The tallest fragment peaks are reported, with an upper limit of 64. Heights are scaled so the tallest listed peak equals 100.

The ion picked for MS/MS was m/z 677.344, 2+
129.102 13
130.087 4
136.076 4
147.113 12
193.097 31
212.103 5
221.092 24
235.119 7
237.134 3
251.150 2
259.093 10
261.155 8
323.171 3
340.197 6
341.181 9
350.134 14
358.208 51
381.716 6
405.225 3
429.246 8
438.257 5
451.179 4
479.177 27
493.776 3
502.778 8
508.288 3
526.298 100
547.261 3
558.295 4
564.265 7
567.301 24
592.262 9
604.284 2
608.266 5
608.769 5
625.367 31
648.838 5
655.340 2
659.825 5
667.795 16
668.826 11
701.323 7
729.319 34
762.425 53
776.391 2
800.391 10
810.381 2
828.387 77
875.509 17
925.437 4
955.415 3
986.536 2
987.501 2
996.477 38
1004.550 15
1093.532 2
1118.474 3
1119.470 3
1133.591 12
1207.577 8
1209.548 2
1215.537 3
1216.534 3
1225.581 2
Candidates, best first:
1. GYEEIHVPAPNK, probability 99%
Modified residues: none
Elemental formula: C61H92N16O19
Bond coverage: 11 of 11
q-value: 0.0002
From protein: Pre-mRNA-splicing factor brr2 (brr2, Q9UT24)
Order not fixed by the main ion series: none
Peak identities: y1 +K = 147.113, y2 +N = 261.155, y3 +P = 358.208, y4 +A = 429.246, y5 +P = 526.298, y6 +V = 625.367, y7 +H = 762.425, y7^2+ = 381.716, y8 +I = 875.509, y8^2+ = 438.257, y9 +E = 1004.550, y9^2+ = 502.778, y10 +E = 1133.591, y10^2+ = 567.301, y11^2+ +Y = 648.838, b2 +GY = 221.092, b3 +E = 350.134, b4 +E = 479.177, b5 +I = 592.262, b6 +H = 729.319, b7 +V = 828.387, b8 +P = 925.437, b9 +A = 996.477, b10 +P = 1093.532, b11 +N = 1207.577, b11^2+ = 604.284, y1-H2O = 129.102, y1-NH3 = 130.087, y3-H2O = 340.197, y3-NH3 = 341.181, y9-H2O = 986.536, y9-H2O^2+ = 493.776, y10-H2O^2+ = 558.295, b7-H2O = 810.381, a2 = 193.097, a4 = 451.179, a5 = 564.265, a6 = 701.323, a7 = 800.391, precursor-NH3^2+ = 668.826, PN internal = 212.103, HV internal = 237.134, IH internal = 251.150, EE internal = 259.093, HVPA internal = 405.225, immonium Y = 136.076

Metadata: The origin of the sample is Schizosaccharomyces pombe. Experimental condition: strain: h- cwf28-TAP::KanMX4; genotype: Cwf28 C-terminally TAP-tagged; material: tandem affinity purification eluate from cells; treatment: bait: Cwf28-TAP; medium: YE + 5S, 32 °C; extract: tandem affinity purification, tryptic digest. The peptides result from digestion with trypsin. Fragmentation: HCD; instrument: LTQ Orbitrap Elite.